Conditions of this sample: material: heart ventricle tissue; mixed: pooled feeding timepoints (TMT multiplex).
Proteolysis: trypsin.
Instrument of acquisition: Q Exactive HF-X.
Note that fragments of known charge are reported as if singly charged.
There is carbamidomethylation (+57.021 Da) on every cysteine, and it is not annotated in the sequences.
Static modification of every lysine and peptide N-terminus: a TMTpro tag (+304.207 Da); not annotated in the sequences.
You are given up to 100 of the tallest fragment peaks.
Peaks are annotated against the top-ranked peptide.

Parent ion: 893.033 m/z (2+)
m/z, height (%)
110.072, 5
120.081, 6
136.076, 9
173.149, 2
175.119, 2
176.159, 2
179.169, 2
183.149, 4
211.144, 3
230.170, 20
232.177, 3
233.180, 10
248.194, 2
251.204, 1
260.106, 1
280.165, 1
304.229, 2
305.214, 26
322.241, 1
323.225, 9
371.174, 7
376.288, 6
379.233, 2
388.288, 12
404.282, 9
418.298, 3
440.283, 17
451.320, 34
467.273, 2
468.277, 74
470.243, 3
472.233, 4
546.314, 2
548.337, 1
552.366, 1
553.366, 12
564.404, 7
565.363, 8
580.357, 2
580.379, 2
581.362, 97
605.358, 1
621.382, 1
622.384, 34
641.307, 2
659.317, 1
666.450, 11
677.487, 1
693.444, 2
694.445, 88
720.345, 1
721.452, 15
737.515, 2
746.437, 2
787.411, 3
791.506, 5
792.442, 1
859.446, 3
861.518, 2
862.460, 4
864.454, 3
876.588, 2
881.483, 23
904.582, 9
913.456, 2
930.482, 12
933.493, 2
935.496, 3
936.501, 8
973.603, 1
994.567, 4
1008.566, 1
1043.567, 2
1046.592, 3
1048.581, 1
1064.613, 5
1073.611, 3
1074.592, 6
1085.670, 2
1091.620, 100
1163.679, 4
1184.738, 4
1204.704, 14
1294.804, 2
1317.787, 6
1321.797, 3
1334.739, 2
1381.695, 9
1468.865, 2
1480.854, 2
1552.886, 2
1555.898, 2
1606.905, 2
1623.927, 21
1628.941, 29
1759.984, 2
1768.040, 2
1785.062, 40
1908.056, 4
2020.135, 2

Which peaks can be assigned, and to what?
451.320 y(1)
565.363 y(2)
622.384 y(3)
721.452 y(4)
881.483 y(5)
994.567 y(6)
1091.620 y(7)
546.314 y(7)^2+
1204.704 y(8)
1317.787 y(9)
468.277 b(1)
581.362 b(2)
694.445 b(3)
791.506 b(4)
904.582 b(5)
1064.613 b(6)
1163.679 b(7)
1334.739 b(9)
548.337 y(2)-17
605.358 y(3)-17
864.454 y(5)-17
1074.592 y(7)-17
440.283 a(1)
553.366 a(2)
666.450 a(3)
876.588 a(5)
1785.062 precursor
183.149 int IP-28
211.144 int IP
260.106 int CV
371.174 int PIC
470.243 int PICV
641.307 int PICVGN
136.076 immonium Y
305.214 cleaved tag

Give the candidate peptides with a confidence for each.
#1 YIIPICVGNK | almost certain, 99%